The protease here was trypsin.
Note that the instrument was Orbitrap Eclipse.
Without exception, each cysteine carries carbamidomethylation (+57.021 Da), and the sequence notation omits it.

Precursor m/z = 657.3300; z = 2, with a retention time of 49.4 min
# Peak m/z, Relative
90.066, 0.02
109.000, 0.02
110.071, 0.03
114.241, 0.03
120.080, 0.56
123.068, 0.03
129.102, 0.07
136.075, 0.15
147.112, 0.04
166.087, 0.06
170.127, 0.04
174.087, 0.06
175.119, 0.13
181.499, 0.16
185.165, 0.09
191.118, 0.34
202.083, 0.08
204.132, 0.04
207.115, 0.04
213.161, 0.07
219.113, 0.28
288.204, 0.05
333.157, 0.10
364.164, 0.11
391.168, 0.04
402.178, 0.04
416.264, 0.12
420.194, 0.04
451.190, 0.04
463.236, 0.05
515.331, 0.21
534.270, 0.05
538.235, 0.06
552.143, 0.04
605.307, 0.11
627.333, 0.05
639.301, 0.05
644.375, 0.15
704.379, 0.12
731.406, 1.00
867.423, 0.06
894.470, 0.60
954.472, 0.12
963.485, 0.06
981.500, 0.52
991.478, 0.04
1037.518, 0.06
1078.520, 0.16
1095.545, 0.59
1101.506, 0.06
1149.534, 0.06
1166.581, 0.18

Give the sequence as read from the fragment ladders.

Precursor record: m/z 657.3300 | charge 2+ | neutral mass 1312.645 Da.

y ions in order from the C-terminus, measured from water plus a proton (19.018):
y1 175.119: +156.101 = R
y2 288.204: +113.085 = L/I
y3 416.264: +128.060 = Q
y4 515.331: +99.067 = V
y5 644.375: +129.044 = E
y6 731.406: +87.031 = S
y7 894.470: +163.064 = Y
y8 981.500: +87.030 = S
y9 1095.545: +114.045 = N
y10 1166.581: +71.036 = A
The whole peptide (MH+) lies 147.07 above the last y ion, matching F

b ions: N-terminus first, starting mass one proton (1.007):
b2 219.113: +218.106 = a gap, perhaps A + F
b3 333.157: +114.044 = N
b4 420.194: +87.037 = S

Match: FANSYSEVQLR, calculated mass 1312.641 Da. The ladders do not distinguish L from I.

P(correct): 99%
Fragment assignments:
120.080 Imm-F
136.075 Imm-Y
174.087 internal NS-CO
175.119 y1
191.118 a2
202.083 internal NS
219.113 b2
288.204 y2
333.157 b3
402.178 b4-H2O
416.264 y3
420.194 b4
515.331 y4
644.375 y5
731.406 y6
894.470 y7
963.485 y8-H2O
981.500 y8
1078.520 y9-NH3
1095.545 y9
1166.581 y10